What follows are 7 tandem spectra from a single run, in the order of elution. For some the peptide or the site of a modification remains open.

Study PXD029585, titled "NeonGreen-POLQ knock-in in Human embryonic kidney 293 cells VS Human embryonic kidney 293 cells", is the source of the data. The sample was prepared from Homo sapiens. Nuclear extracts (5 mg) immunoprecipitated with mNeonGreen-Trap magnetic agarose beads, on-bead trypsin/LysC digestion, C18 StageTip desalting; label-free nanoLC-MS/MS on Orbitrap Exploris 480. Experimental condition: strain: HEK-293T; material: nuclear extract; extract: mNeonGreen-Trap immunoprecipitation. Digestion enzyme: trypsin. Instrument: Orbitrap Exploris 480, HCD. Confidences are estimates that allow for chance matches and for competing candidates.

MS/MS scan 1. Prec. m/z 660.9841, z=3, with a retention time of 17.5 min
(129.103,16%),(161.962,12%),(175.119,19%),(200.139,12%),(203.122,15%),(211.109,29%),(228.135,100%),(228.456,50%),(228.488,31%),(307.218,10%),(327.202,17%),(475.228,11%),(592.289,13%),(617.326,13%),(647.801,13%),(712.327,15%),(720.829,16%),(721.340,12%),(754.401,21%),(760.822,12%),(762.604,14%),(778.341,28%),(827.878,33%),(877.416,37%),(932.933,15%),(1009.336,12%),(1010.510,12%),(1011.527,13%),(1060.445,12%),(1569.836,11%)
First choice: VQVVDEEGDQQHQEGKR
Estimated confidence: confident, 99%
Assigned peaks:
(129.103,16%) (unassigned),(161.962,12%) (unassigned),(175.119,19%) (y1),(200.139,12%) (a2),(203.122,15%) (unassigned),(211.109,29%) (b2-NH3),(228.135,100%) (b2),(228.456,50%) (unassigned),(228.488,31%) (unassigned),(307.218,10%) (unassigned),(327.202,17%) (b3),(475.228,11%) (unassigned),(592.289,13%) (unassigned),(617.326,13%) (y5),(647.801,13%) (y11-NH3++),(712.327,15%) (y12-NH3++),(720.829,16%) (y12++),(721.340,12%) (unassigned),(754.401,21%) (y6),(760.822,12%) (unassigned),(762.604,14%) (unassigned),(778.341,28%) (y13++),(827.878,33%) (y14++),(877.416,37%) (y15++),(932.933,15%) (y16-NH3++),(1009.336,12%) (unassigned),(1010.510,12%) (y8),(1011.527,13%) (unassigned),(1060.445,12%) (unassigned),(1569.836,11%) (unassigned)

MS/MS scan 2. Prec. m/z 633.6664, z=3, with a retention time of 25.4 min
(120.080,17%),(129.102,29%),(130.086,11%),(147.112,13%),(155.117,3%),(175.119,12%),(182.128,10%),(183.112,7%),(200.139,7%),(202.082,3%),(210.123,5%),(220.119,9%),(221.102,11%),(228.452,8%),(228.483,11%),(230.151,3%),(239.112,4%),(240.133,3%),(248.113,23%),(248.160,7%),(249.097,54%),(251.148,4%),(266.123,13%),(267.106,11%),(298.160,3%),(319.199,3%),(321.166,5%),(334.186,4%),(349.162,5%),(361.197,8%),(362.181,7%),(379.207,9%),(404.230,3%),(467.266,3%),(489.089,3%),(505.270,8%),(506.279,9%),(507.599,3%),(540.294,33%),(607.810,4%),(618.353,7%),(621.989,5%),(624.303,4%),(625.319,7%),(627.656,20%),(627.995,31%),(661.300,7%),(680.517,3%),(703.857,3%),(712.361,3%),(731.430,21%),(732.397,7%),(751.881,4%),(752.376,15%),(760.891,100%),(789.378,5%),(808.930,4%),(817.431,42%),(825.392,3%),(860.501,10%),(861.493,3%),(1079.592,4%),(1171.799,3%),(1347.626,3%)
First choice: QHIPYREDKNLTGTAR
Estimated confidence: confident, 99%
Assigned peaks:
(120.080,17%) (unassigned),(129.102,29%) (unassigned),(130.086,11%) (unassigned),(147.112,13%) (unassigned),(155.117,3%) (unassigned),(175.119,12%) (y1),(182.128,10%) (unassigned),(183.112,7%) (unassigned),(200.139,7%) (unassigned),(202.082,3%) (unassigned),(210.123,5%) (unassigned),(220.119,9%) (unassigned),(221.102,11%) (unassigned),(228.452,8%) (unassigned),(228.483,11%) (unassigned),(230.151,3%) (unassigned),(239.112,4%) (unassigned),(240.133,3%) (unassigned),(248.113,23%) (b2-H2O),(248.160,7%) (unassigned),(249.097,54%) (b2-NH3),(251.148,4%) (int. HI),(266.123,13%) (b2),(267.106,11%) (unassigned),(298.160,3%) (unassigned),(319.199,3%) (unassigned),(321.166,5%) (unassigned),(334.186,4%) (unassigned),(349.162,5%) (unassigned),(361.197,8%) (b3-H2O),(362.181,7%) (b3-NH3),(379.207,9%) (b3),(404.230,3%) (unassigned),(467.266,3%) (unassigned),(489.089,3%) (unassigned),(505.270,8%) (y5),(506.279,9%) (unassigned),(507.599,3%) (y13+++),(540.294,33%) (unassigned),(607.810,4%) (unassigned),(618.353,7%) (y6),(621.989,5%) (unassigned),(624.303,4%) (unassigned),(625.319,7%) (unassigned),(627.656,20%) (prec-H2O+++),(627.995,31%) (prec-H2O+++ iso1),(661.300,7%) (unassigned),(680.517,3%) (unassigned),(703.857,3%) (y12-NH3++),(712.361,3%) (y12++),(731.430,21%) (unassigned),(732.397,7%) (y7),(751.881,4%) (y13-H2O++),(752.376,15%) (y13-NH3++),(760.891,100%) (y13++),(789.378,5%) (unassigned),(808.930,4%) (unassigned),(817.431,42%) (y14++),(825.392,3%) (unassigned),(860.501,10%) (unassigned),(861.493,3%) (unassigned),(1079.592,4%) (unassigned),(1171.799,3%) (unassigned),(1347.626,3%) (unassigned)

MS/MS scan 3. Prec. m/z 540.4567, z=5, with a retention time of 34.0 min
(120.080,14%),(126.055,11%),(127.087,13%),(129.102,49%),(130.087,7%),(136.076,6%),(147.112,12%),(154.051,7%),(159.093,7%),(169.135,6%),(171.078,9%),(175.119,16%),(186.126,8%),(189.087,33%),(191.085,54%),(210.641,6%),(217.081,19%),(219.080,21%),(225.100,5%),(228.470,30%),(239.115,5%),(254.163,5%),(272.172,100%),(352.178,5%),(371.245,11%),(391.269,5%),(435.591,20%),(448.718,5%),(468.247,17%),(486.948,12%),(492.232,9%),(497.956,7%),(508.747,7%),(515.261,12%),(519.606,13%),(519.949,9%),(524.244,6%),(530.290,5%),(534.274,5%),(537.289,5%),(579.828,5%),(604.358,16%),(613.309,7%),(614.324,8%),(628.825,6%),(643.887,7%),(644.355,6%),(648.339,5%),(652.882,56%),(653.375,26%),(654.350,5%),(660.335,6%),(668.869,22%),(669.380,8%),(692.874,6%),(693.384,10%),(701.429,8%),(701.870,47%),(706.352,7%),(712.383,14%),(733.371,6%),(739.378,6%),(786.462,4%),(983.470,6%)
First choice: SESGTDLREHSPSESEKEVVGADPR
Estimated confidence: tentative, 60%
Assigned peaks:
(120.080,14%) (unassigned),(126.055,11%) (unassigned),(127.087,13%) (unassigned),(129.102,49%) (unassigned),(130.087,7%) (unassigned),(136.076,6%) (unassigned),(147.112,12%) (unassigned),(154.051,7%) (unassigned),(159.093,7%) (unassigned),(169.135,6%) (unassigned),(171.078,9%) (unassigned),(175.119,16%) (y1),(186.126,8%) (unassigned),(189.087,33%) (a2),(191.085,54%) (unassigned),(210.641,6%) (unassigned),(217.081,19%) (b2),(219.080,21%) (unassigned),(225.100,5%) (unassigned),(228.470,30%) (unassigned),(239.115,5%) (unassigned),(254.163,5%) (y2-H2O),(272.172,100%) (y2),(352.178,5%) (unassigned),(371.245,11%) (unassigned),(391.269,5%) (unassigned),(435.591,20%) (unassigned),(448.718,5%) (unassigned),(468.247,17%) (unassigned),(486.948,12%) (unassigned),(492.232,9%) (unassigned),(497.956,7%) (unassigned),(508.747,7%) (unassigned),(515.261,12%) (y5),(519.606,13%) (unassigned),(519.949,9%) (unassigned),(524.244,6%) (unassigned),(530.290,5%) (unassigned),(534.274,5%) (unassigned),(537.289,5%) (unassigned),(579.828,5%) (unassigned),(604.358,16%) (unassigned),(613.309,7%) (unassigned),(614.324,8%) (y6),(628.825,6%) (unassigned),(643.887,7%) (unassigned),(644.355,6%) (unassigned),(648.339,5%) (unassigned),(652.882,56%) (unassigned),(653.375,26%) (unassigned),(654.350,5%) (unassigned),(660.335,6%) (unassigned),(668.869,22%) (unassigned),(669.380,8%) (unassigned),(692.874,6%) (unassigned),(693.384,10%) (unassigned),(701.429,8%) (unassigned),(701.870,47%) (unassigned),(706.352,7%) (unassigned),(712.383,14%) (unassigned),(733.371,6%) (unassigned),(739.378,6%) (unassigned),(786.462,4%) (unassigned),(983.470,6%) (unassigned)

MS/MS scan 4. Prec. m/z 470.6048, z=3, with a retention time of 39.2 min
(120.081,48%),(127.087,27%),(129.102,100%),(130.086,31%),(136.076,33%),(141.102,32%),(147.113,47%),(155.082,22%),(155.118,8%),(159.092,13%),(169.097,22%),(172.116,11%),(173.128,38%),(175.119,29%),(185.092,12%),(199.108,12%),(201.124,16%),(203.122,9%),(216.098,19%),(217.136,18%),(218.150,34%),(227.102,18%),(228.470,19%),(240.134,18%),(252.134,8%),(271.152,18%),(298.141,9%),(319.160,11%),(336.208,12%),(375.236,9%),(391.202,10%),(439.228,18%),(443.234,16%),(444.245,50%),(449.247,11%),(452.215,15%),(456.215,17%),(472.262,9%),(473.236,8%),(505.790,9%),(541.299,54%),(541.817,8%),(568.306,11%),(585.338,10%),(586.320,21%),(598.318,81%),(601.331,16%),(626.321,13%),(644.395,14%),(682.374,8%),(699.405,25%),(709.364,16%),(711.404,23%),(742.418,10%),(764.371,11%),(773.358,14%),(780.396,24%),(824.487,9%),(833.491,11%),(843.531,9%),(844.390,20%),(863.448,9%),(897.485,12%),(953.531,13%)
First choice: LSQKELLGPPEAK
Estimated confidence: confident, 99%
Assigned peaks:
(120.081,48%) (unassigned),(127.087,27%) (unassigned),(129.102,100%) (y1-H2O),(130.086,31%) (y1-NH3),(136.076,33%) (unassigned),(141.102,32%) (unassigned),(147.113,47%) (y1),(155.082,22%) (unassigned),(155.118,8%) (unassigned),(159.092,13%) (unassigned),(169.097,22%) (unassigned),(172.116,11%) (unassigned),(173.128,38%) (a2),(175.119,29%) (unassigned),(185.092,12%) (unassigned),(199.108,12%) (unassigned),(201.124,16%) (b2),(203.122,9%) (unassigned),(216.098,19%) (unassigned),(217.136,18%) (unassigned),(218.150,34%) (y2),(227.102,18%) (unassigned),(228.470,19%) (unassigned),(240.134,18%) (unassigned),(252.134,8%) (int. GPP),(271.152,18%) (y5++),(298.141,9%) (int. PEA),(319.160,11%) (unassigned),(336.208,12%) (unassigned),(375.236,9%) (unassigned),(391.202,10%) (unassigned),(439.228,18%) (unassigned),(443.234,16%) (unassigned),(444.245,50%) (y4),(449.247,11%) (unassigned),(452.215,15%) (unassigned),(456.215,17%) (unassigned),(472.262,9%) (unassigned),(473.236,8%) (int. SQKE),(505.790,9%) (unassigned),(541.299,54%) (y5),(541.817,8%) (unassigned),(568.306,11%) (b5-H2O),(585.338,10%) (unassigned),(586.320,21%) (b5),(598.318,81%) (y6),(601.331,16%) (unassigned),(626.321,13%) (unassigned),(644.395,14%) (unassigned),(682.374,8%) (b6-NH3),(699.405,25%) (b6),(709.364,16%) (unassigned),(711.404,23%) (y7),(742.418,10%) (unassigned),(764.371,11%) (unassigned),(773.358,14%) (unassigned),(780.396,24%) (unassigned),(824.487,9%) (y8),(833.491,11%) (unassigned),(843.531,9%) (unassigned),(844.390,20%) (unassigned),(863.448,9%) (unassigned),(897.485,12%) (unassigned),(953.531,13%) (y9)

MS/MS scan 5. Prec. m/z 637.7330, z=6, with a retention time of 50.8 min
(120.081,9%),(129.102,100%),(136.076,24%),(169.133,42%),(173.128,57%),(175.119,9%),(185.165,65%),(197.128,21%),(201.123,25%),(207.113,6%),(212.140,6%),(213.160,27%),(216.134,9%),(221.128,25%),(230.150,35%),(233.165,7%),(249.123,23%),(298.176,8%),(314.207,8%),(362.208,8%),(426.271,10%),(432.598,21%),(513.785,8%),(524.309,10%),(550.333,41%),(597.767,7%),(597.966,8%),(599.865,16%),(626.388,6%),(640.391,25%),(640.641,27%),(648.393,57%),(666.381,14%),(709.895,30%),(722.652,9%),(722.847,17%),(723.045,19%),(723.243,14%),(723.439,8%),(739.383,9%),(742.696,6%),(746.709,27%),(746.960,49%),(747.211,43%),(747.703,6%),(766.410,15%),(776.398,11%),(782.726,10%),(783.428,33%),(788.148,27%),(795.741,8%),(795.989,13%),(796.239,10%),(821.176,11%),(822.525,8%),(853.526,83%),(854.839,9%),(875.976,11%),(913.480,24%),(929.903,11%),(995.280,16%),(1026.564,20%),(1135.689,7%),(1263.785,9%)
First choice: LVTVTKPVPVTKPVTVSRPIVVSKPVTVSRPIAISR
Estimated confidence: fairly confident, 90%
Assigned peaks:
(120.081,9%) (unassigned),(129.102,100%) (unassigned),(136.076,24%) (unassigned),(169.133,42%) (unassigned),(173.128,57%) (unassigned),(175.119,9%) (y1),(185.165,65%) (a2),(197.128,21%) (unassigned),(201.123,25%) (unassigned),(207.113,6%) (unassigned),(212.140,6%) (unassigned),(213.160,27%) (b2),(216.134,9%) (unassigned),(221.128,25%) (unassigned),(230.150,35%) (unassigned),(233.165,7%) (unassigned),(249.123,23%) (unassigned),(298.176,8%) (int. PVT),(314.207,8%) (b3),(362.208,8%) (unassigned),(426.271,10%) (int. VTKP),(432.598,21%) (y12+++),(513.785,8%) (unassigned),(524.309,10%) (unassigned),(550.333,41%) (y10++),(597.767,7%) (unassigned),(597.966,8%) (unassigned),(599.865,16%) (y11++),(626.388,6%) (unassigned),(640.391,25%) (y18+++),(640.641,27%) (unassigned),(648.393,57%) (y12++),(666.381,14%) (unassigned),(709.895,30%) (unassigned),(722.652,9%) (unassigned),(722.847,17%) (unassigned),(723.045,19%) (unassigned),(723.243,14%) (unassigned),(723.439,8%) (unassigned),(739.383,9%) (unassigned),(742.696,6%) (unassigned),(746.709,27%) (unassigned),(746.960,49%) (unassigned),(747.211,43%) (unassigned),(747.703,6%) (unassigned),(766.410,15%) (unassigned),(776.398,11%) (unassigned),(782.726,10%) (unassigned),(783.428,33%) (unassigned),(788.148,27%) (y22+++),(795.741,8%) (unassigned),(795.989,13%) (unassigned),(796.239,10%) (unassigned),(821.176,11%) (y23+++),(822.525,8%) (unassigned),(853.526,83%) (y24+++),(854.839,9%) (unassigned),(875.976,11%) (unassigned),(913.480,24%) (unassigned),(929.903,11%) (y26+++),(995.280,16%) (y28+++),(1026.564,20%) (unassigned),(1135.689,7%) (unassigned),(1263.785,9%) (unassigned)
Looks chimeric with: TFLFSATMTKK/2 at m/z 637.84, with b2 (249.123), b3 (362.208), y7 (766.410), y8 (913.480), y9 (1026.564)

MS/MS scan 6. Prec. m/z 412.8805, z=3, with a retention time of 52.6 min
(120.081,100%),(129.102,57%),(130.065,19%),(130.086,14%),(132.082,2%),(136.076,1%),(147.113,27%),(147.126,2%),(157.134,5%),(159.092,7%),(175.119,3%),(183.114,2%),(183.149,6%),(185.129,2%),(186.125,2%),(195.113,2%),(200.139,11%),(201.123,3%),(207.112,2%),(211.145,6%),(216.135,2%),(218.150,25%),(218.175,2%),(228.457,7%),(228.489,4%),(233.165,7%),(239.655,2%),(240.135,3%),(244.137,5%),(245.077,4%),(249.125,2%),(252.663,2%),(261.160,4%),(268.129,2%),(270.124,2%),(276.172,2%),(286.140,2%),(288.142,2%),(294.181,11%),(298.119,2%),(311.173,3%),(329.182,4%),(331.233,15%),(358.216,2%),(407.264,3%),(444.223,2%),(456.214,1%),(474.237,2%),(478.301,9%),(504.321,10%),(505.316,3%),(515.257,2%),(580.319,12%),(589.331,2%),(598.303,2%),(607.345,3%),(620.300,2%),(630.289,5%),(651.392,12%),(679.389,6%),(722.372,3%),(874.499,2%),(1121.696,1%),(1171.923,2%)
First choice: AKEWDEFLAK
Estimated confidence: confident, 99%
Assigned peaks:
(120.081,100%) (immonium F),(129.102,57%) (y1-H2O),(130.065,19%) (unassigned),(130.086,14%) (y1-NH3),(132.082,2%) (unassigned),(136.076,1%) (unassigned),(147.113,27%) (y1),(147.126,2%) (unassigned),(157.134,5%) (int. LA-CO),(159.092,7%) (immonium W),(175.119,3%) (unassigned),(183.114,2%) (b2-NH3),(183.149,6%) (unassigned),(185.129,2%) (int. LA),(186.125,2%) (unassigned),(195.113,2%) (unassigned),(200.139,11%) (b2),(201.123,3%) (y2-NH3),(207.112,2%) (unassigned),(211.145,6%) (unassigned),(216.135,2%) (unassigned),(218.150,25%) (y2),(218.175,2%) (unassigned),(228.457,7%) (unassigned),(228.489,4%) (unassigned),(233.165,7%) (int. FL-CO),(239.655,2%) (y4++),(240.135,3%) (unassigned),(244.137,5%) (unassigned),(245.077,4%) (int. DE),(249.125,2%) (unassigned),(252.663,2%) (unassigned),(261.160,4%) (int. FL),(268.129,2%) (unassigned),(270.124,2%) (unassigned),(276.172,2%) (unassigned),(286.140,2%) (unassigned),(288.142,2%) (unassigned),(294.181,11%) (unassigned),(298.119,2%) (unassigned),(311.173,3%) (b3-H2O),(329.182,4%) (b3),(331.233,15%) (y3),(358.216,2%) (unassigned),(407.264,3%) (unassigned),(444.223,2%) (int. KEW),(456.214,1%) (unassigned),(474.237,2%) (unassigned),(478.301,9%) (y4),(504.321,10%) (unassigned),(505.316,3%) (unassigned),(515.257,2%) (b4),(580.319,12%) (unassigned),(589.331,2%) (y5-H2O),(598.303,2%) (unassigned),(607.345,3%) (y5),(620.300,2%) (unassigned),(630.289,5%) (b5),(651.392,12%) (unassigned),(679.389,6%) (unassigned),(722.372,3%) (y6),(874.499,2%) (unassigned),(1121.696,1%) (unassigned),(1171.923,2%) (unassigned)

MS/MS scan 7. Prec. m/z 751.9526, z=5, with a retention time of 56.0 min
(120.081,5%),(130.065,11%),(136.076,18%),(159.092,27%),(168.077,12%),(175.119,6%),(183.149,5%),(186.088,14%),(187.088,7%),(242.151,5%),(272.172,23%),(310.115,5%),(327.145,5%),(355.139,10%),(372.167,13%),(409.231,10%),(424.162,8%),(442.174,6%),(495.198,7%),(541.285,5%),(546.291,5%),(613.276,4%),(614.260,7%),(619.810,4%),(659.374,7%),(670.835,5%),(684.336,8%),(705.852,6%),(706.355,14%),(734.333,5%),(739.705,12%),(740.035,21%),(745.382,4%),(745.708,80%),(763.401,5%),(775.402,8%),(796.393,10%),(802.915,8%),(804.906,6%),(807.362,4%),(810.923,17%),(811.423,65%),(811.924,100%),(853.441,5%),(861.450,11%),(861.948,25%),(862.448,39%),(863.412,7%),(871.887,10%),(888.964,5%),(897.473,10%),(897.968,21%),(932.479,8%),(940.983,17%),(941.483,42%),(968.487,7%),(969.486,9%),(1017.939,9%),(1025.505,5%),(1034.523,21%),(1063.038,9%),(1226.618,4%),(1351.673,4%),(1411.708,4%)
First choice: LQEEGHSDRGSSGSVSEYEIQIEGDHEQGDLLVR
Estimated confidence: tentative, 60%
Assigned peaks:
(120.081,5%) (unassigned),(130.065,11%) (unassigned),(136.076,18%) (immonium Y),(159.092,27%) (unassigned),(168.077,12%) (unassigned),(175.119,6%) (y1),(183.149,5%) (unassigned),(186.088,14%) (unassigned),(187.088,7%) (unassigned),(242.151,5%) (b2),(272.172,23%) (unassigned),(310.115,5%) (unassigned),(327.145,5%) (unassigned),(355.139,10%) (unassigned),(372.167,13%) (unassigned),(409.231,10%) (unassigned),(424.162,8%) (unassigned),(442.174,6%) (unassigned),(495.198,7%) (unassigned),(541.285,5%) (unassigned),(546.291,5%) (unassigned),(613.276,4%) (unassigned),(614.260,7%) (unassigned),(619.810,4%) (y11++),(659.374,7%) (unassigned),(670.835,5%) (unassigned),(684.336,8%) (y12++),(705.852,6%) (unassigned),(706.355,14%) (unassigned),(734.333,5%) (unassigned),(739.705,12%) (unassigned),(740.035,21%) (unassigned),(745.382,4%) (unassigned),(745.708,80%) (unassigned),(763.401,5%) (unassigned),(775.402,8%) (unassigned),(796.393,10%) (y14-NH3++),(802.915,8%) (unassigned),(804.906,6%) (y14++),(807.362,4%) (b16++),(810.923,17%) (unassigned),(811.423,65%) (unassigned),(811.924,100%) (unassigned),(853.441,5%) (unassigned),(861.450,11%) (y15++),(861.948,25%) (unassigned),(862.448,39%) (unassigned),(863.412,7%) (unassigned),(871.887,10%) (b17++),(888.964,5%) (unassigned),(897.473,10%) (unassigned),(897.968,21%) (unassigned),(932.479,8%) (unassigned),(940.983,17%) (unassigned),(941.483,42%) (unassigned),(968.487,7%) (unassigned),(969.486,9%) (unassigned),(1017.939,9%) (b19++),(1025.505,5%) (unassigned),(1034.523,21%) (unassigned),(1063.038,9%) (unassigned),(1226.618,4%) (unassigned),(1351.673,4%) (unassigned),(1411.708,4%) (unassigned)